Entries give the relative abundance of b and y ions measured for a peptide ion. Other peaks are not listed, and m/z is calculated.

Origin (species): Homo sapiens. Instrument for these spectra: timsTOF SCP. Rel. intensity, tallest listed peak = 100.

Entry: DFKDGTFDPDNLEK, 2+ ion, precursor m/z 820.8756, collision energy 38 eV
389.239=100 <y3>
503.282=100 <y4>
506.225=74 <b4>
563.246=81 <b5>
664.294=79 <b6>
715.362=42 <y6>
830.389=52 <y7>
926.389=89 <b8>
977.457=61 <y8>
1135.527=55 <y10>

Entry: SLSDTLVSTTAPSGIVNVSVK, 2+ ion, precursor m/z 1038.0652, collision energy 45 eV
333.213=42 <y3>
432.282=32 <y4>
504.230=43 <b5>
546.325=43 <y5>
617.314=27 <b6>
645.393=22 <y6>
716.383=100 <b7>
815.499=38 <y8>
904.462=35 <b9>
999.583=20 <y10>
1005.510=28 <b10>
1070.620=22 <y11>
1171.668=10 <y12>
1272.716=32 <y13>
1359.748=4 <y14>
1430.737=28 <b15>

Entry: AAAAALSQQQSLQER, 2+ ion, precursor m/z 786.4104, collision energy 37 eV
214.119=100 <b3>
285.156=90 <b4>
304.162=20 <y2>
356.193=88 <b5>
432.220=74 <y3>
469.277=85 <b6>
545.304=63 <y4>
556.309=82 <b7>
632.336=29 <y5>
684.367=21 <b8>
760.395=51 <y6>
812.426=39 <b9>
888.453=83 <y7>
940.485=46 <b10>
1016.512=42 <y8>
1027.517=43 <b11>
1103.544=52 <y9>
1287.665=45 <y11>

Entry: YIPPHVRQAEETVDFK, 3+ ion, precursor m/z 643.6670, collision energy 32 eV
294.181=64 <y2>
409.208=89 <y3>
609.324=89 <y5>
611.807=28 <y10²⁺>
729.870=65 <y12²⁺>
778.397=86 <y13²⁺>
818.410=100 <b14²⁺>
826.923=74 <y14²⁺>

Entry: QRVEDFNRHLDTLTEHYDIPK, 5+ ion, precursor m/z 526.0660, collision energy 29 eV
244.166=100 <y2>
357.250=68 <y3>
384.235=87 <b3>
386.703=36 <y6²⁺>
472.277=45 <y4>
513.278=54 <b4>
523.262=85 <b8²⁺>
591.792=60 <b9²⁺>
608.814=51 <y10²⁺>
628.305=74 <b5>
635.340=51 <y5>
648.334=59 <b10²⁺>
666.328=65 <y11²⁺>
705.847=80 <b11²⁺>
772.399=46 <y6>
791.399=51 <y13²⁺>
863.437=63 <b14²⁺>
901.441=27 <y7>
927.958=59 <b15²⁺>
996.488=62 <b16²⁺>
1002.489=38 <y8>
1135.533=66 <b18²⁺>

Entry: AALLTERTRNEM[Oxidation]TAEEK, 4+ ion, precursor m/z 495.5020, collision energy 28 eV
276.155=52 <y2>
405.198=100 <y3>
577.283=92 <y5>
752.383=63 <b13²⁺>
852.423=35 <b15²⁺>

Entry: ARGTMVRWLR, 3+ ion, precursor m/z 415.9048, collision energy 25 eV
259.131=65 <b5²⁺>
517.255=47 <b5>
616.324=100 <b6>
630.383=31 <y4>
729.452=46 <y5>